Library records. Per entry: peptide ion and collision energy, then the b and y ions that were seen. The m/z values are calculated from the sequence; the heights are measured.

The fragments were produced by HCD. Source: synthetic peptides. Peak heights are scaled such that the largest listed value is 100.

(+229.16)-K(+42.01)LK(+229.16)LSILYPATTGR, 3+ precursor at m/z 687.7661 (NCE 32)
```text
175.119 10 y1
301.666 10 y6++
383.198 3 y7++
400.276 15 b1
435.812 22 b3++
492.355 26 b4++
505.273 5 y5
513.360 5 b2
535.871 46 b5++
592.413 57 b6++
602.326 58 y6
648.955 100 b7++
730.486 79 b8++
765.389 26 y7
774.969 7 y12++
779.013 5 b9++
814.531 10 b10++
831.511 22 y13++
865.055 4 b11++
878.473 24 y8
944.090 7 b13++
991.557 11 y9
1078.589 17 y10
1191.673 10 y11
```

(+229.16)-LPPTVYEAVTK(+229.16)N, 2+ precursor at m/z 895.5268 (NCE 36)
```text
343.254 100 b1
440.307 10 b2
490.319 12 y2
591.366 26 y3
638.407 4 b4
675.877 3 y10++
690.435 8 y4
724.403 70 y11++
737.476 5 b5
761.472 17 y5
890.514 10 y6
1029.582 4 b7
1053.578 16 y7
1152.646 4 y8
1199.687 3 b9
1253.694 3 y9
1350.747 6 y10
1447.799 16 y11
```

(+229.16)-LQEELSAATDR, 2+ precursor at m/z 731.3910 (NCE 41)
```text
175.119 100 y1
290.146 7 y2
343.254 37 b1
391.194 5 y3
462.231 8 y4
471.313 28 b2
533.268 8 y5
600.355 28 b3
620.300 12 y6
729.398 57 b4
733.384 20 y7
842.482 21 b5
862.427 15 y8
929.514 22 b6
991.469 9 y9
1000.551 9 b7
1071.588 7 b8
1119.528 14 y10
1287.663 12 b10
```

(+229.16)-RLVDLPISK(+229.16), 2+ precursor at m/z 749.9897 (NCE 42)
```text
357.229 5 b4++
376.276 25 y1
386.271 33 b1
413.771 2 b5++
462.297 5 b6++
463.308 38 y2
499.355 7 b2
576.392 4 y3
598.424 11 b3
673.445 41 y4
713.451 100 b4
786.529 27 y5
826.535 7 b5
901.556 4 y6
923.588 1 b6
1000.624 2 y7
1036.672 2 b7
1113.708 3 y8
1123.704 3 b8
```

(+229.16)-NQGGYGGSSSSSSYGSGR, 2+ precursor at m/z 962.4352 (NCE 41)
```text
175.119 46 y1
232.140 14 y2
319.172 8 y3
344.213 100 b1
376.194 26 y4
472.272 47 b2
529.293 30 b3
539.257 24 y5
586.315 51 b4
626.289 20 y6
713.321 14 y7
749.378 34 b5
800.353 17 y8
806.399 22 b6
863.421 29 b7
887.385 14 y9
950.453 16 b8
974.417 11 y10
1037.485 15 b9
1061.449 11 y11
1118.471 14 y12
1124.517 10 b10
1175.492 31 y13
1298.581 5 b12
1338.556 7 y14
1395.577 13 y15
1452.599 20 y16
1580.657 4 y17
```

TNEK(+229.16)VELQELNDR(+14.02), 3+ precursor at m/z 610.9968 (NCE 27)
```text
189.135 24 y1
216.098 39 b2
304.162 12 y2
345.140 18 b3
351.703 91 b4++
394.698 11 y6++
401.237 41 b5++
418.204 30 y3
465.758 52 b6++
522.300 30 b7++
531.289 55 y4
650.851 14 b9++
660.331 98 y5
702.398 28 b4
743.925 12 y10++
788.390 100 y6
801.467 21 b5
808.446 29 y11++
901.474 97 y7
930.509 26 b6
1030.516 71 y8
1043.593 9 b7
1129.585 12 y9
```

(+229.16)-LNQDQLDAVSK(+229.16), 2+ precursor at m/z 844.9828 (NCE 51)
```text
343.254 100 b1
376.276 31 y1
457.297 64 b2
463.308 40 y2
562.376 9 y3
585.356 20 b3
633.413 11 y4
700.383 70 b4
748.440 2 y5
828.441 12 b5
941.525 3 b6
1056.552 10 b7
```